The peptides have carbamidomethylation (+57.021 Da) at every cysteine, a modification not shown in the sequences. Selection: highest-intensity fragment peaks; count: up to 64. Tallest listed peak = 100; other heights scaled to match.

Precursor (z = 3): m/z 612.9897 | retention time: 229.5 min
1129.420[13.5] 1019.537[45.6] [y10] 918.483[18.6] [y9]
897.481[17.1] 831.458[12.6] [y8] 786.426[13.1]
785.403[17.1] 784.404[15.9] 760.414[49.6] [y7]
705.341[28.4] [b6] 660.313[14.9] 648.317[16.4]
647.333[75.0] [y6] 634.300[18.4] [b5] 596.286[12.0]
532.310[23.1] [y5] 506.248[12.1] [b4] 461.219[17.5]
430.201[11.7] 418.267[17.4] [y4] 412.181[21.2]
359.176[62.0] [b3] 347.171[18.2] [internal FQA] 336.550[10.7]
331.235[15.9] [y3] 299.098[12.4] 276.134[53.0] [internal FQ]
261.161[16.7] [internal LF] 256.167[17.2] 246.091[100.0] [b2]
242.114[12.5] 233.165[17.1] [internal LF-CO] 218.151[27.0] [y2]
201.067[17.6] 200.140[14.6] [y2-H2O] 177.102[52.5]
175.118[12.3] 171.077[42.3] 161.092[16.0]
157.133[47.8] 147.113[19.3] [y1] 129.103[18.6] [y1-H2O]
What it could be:
- MNLFQAITSALDNSLAK	near certain
Mods: none; Molecular formula: C80H133N21O26S; Mass error: +1.2 ppm; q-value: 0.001; Neutral mass: 1835.947 Da

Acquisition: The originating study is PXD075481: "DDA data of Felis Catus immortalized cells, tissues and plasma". Sample: Felis catus. The proteins had been digested by trypsin. The instrument was Q Exactive HF, and the fragmentation method was HCD.